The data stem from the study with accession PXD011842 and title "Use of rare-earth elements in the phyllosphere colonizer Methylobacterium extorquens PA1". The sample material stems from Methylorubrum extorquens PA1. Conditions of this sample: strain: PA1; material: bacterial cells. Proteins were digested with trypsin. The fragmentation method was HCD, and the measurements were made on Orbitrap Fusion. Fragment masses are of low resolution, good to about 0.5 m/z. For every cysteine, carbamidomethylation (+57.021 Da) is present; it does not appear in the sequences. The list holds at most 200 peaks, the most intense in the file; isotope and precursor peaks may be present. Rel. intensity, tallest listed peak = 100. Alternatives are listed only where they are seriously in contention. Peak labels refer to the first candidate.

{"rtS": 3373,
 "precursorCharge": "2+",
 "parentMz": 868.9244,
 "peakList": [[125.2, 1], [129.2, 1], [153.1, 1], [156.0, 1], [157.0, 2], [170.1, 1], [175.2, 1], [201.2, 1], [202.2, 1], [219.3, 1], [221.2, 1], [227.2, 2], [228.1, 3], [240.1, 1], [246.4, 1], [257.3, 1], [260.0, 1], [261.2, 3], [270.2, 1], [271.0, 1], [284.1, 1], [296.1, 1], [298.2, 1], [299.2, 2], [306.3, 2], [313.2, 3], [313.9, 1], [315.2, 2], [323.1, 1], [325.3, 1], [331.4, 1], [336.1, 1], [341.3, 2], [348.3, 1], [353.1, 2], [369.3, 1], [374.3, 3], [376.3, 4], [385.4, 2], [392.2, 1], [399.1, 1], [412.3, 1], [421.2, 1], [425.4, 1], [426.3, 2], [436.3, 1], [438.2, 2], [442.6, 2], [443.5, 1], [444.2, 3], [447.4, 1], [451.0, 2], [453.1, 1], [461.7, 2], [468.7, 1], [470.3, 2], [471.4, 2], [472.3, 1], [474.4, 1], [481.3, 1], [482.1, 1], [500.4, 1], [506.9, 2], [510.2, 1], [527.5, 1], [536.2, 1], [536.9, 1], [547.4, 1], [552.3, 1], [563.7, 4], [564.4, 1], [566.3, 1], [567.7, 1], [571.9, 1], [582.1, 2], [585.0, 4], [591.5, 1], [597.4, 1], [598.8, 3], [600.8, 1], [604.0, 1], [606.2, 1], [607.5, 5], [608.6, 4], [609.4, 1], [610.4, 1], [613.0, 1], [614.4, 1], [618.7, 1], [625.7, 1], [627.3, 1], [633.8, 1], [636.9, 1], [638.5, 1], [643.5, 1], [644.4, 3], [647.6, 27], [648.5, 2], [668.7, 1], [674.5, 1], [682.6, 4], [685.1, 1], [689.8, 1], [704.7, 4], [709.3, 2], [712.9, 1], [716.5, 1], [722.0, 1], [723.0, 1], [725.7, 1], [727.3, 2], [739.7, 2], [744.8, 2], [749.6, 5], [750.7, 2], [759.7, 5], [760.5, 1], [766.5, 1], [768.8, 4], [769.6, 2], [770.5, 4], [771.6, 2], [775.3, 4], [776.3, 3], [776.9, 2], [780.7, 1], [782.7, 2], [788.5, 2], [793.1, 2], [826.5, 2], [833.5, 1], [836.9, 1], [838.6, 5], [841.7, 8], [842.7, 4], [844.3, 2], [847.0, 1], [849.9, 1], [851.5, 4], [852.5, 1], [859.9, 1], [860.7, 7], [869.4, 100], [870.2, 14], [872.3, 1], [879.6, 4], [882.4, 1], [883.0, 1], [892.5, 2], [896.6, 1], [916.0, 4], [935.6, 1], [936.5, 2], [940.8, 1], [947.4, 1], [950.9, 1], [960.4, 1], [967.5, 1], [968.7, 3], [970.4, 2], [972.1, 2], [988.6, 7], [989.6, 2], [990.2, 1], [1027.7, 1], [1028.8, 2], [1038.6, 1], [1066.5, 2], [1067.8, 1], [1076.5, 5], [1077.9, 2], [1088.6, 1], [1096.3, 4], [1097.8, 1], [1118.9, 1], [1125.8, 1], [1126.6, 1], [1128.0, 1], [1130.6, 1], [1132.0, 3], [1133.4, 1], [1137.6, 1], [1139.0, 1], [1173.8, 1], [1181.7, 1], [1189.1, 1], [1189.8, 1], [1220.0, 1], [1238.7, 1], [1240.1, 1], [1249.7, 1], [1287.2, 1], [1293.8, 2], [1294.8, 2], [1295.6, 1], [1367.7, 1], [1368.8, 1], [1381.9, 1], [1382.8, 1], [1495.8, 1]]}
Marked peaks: 129.2 [b2], 246.4 [y2], 444.2 [b5], 563.7 [y9++], 607.5 [y5], 647.6 [y11++], 749.6 [b8], 750.7 [b8 13C], 770.5 [y6], 771.6 [y6 13C], 841.7 [y7], 842.7 [y7 13C], 896.6 [b9], 967.5 [b10], 988.6 [y8], 989.6 [y8 13C], 1125.8 [y9], 1126.6 [y9 13C], 1293.8 [y11], 1495.8 [y13]
Call: AGISDPAHFAYPTYAR - 99%
Mods: none; Calculated monoisotopic mass: 1735.8318 Da; Mass error: +1.4 ppm; Backbone bonds with an ion: 9 of 15; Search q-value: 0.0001; Protein: Flagellar FliJ protein (fliJ, A0A1S1P7F6); Residues: 50-65; Stretches of unproven order: A1-G2, S4-D5, P6-A7, P12-Y14, A15-R16